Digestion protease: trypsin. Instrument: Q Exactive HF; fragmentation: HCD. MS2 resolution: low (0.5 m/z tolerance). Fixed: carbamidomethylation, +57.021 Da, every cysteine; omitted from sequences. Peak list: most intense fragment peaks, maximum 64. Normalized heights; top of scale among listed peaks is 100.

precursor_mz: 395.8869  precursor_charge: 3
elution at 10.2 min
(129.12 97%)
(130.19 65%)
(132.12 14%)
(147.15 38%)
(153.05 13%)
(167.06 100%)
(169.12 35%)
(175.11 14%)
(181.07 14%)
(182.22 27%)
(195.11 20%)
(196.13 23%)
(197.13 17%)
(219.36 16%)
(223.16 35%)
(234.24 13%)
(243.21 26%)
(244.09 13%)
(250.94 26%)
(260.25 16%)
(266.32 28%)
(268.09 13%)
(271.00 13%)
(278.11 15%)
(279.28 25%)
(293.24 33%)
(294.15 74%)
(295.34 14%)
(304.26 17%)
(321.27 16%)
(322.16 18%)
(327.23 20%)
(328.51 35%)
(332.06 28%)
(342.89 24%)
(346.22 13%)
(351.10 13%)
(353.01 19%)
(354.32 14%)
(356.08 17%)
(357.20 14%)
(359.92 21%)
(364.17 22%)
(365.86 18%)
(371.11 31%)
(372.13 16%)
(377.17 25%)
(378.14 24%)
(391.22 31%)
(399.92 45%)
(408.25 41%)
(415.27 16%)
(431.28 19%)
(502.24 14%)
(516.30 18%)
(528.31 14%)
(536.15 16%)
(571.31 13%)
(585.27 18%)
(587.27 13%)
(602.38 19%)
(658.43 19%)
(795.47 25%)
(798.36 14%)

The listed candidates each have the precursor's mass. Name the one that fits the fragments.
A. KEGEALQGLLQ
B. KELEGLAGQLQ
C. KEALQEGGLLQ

B; KELEGLAGQLQ. b and y ions matched in the spectrum: 3 for A, 9 for B and 3 for C.

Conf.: good
Explained peaks: y1-H2O = 129.12, y1 = 147.15, b4++ = 250.94, y2 = 260.25, b5++ = 279.28, b3 or b7++ = 371.11, b8++ = 399.92, y5 = 516.30, b8 = 798.36